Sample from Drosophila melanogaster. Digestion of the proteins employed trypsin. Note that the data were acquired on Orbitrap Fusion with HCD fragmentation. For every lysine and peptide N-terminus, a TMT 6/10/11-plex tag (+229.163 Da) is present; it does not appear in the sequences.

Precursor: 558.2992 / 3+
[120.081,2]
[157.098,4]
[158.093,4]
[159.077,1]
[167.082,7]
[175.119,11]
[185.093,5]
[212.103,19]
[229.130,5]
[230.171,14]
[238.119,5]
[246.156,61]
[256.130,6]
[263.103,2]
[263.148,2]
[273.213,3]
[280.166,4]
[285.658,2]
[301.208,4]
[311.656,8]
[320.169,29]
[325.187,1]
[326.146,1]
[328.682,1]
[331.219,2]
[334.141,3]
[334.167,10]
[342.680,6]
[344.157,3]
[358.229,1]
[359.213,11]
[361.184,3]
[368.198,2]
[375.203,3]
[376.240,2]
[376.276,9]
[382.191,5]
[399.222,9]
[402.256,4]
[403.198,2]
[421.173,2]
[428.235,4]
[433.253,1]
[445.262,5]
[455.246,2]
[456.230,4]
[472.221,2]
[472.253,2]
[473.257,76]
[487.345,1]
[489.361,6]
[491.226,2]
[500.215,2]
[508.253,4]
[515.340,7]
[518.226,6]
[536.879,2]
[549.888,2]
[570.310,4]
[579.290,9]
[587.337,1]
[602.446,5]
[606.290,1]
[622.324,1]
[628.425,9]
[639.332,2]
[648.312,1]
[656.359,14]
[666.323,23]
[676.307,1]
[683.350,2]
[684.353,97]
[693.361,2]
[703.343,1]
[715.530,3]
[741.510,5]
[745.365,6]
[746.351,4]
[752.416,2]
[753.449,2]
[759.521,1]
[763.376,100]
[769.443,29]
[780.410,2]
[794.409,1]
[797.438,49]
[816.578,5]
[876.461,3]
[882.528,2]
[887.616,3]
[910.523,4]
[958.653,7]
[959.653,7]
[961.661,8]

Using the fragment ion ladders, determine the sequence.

Precursor at m/z 558.2992 and 3+, hence neutral mass 1671.876 Da.

Stepping through the y ions from the C-terminus, beginning from water plus a proton (19.018):
y1 175.119: +156.101 = R
y2 246.156: +71.037 = A
y3 361.184: +115.028 = D
y4 508.253: +147.069 = F
y5 579.290: +71.037 = A
y6 666.323: +87.033 = S
y7 763.376: +97.053 = P
y8 876.461: +113.085 = L/I
Last y ion to MH+: 796.42 = residues left unassigned

b series, reading in from the N-terminus, initial value a proton (1.007):
b1 359.213: +358.206 = E with the terminal +229.16
b2 473.257: +114.044 = N
b3 570.310: +97.053 = P
b4 684.353: +114.043 = N
b5 797.438: +113.085 = L/I
b6 910.523: +113.085 = L/I

The matched peptide reads ENPNLIPSAFDAR and has a calculated mass of 1671.878 Da. The mass differences alone cannot distinguish L from I.

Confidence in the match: very strong, 99%
Assignments: 175.119 y1, 246.156 y2, 361.184 y3, 508.253 y4, 579.290 y5, 666.323 y6, 763.376 y7, 382.191 y7++, 876.461 y8, 359.213 b1, 473.257 b2, 570.310 b3, 684.353 b4, 797.438 b5, 910.523 b6, 158.093 y1-NH3, 229.130 y2-NH3, 344.157 y3-NH3, 491.226 y4-NH3, 648.312 y6-H2O, 745.365 y7-H2O, 746.351 y7-NH3, 455.246 b2-H2O, 456.230 b2-NH3, 780.410 b5-NH3, 331.219 a1, 445.262 a2, 656.359 a4, 769.443 a5, 882.528 a6, 157.098 int. PS-CO, 159.077 int. SA, 167.082 int. PS-H2O, 185.093 int. PS, 212.103 int. NP, 238.119 int. PSA-H2O, 256.130 int. PSA, 263.103 int. FD, 325.187 int. PNL, 326.146 int. NPN, 334.141 int. AFD, 403.198 int. PSAF, 421.173 int. SAFD, 518.226 int. PSAFD, 120.081 imm F, 230.171 cleaved tag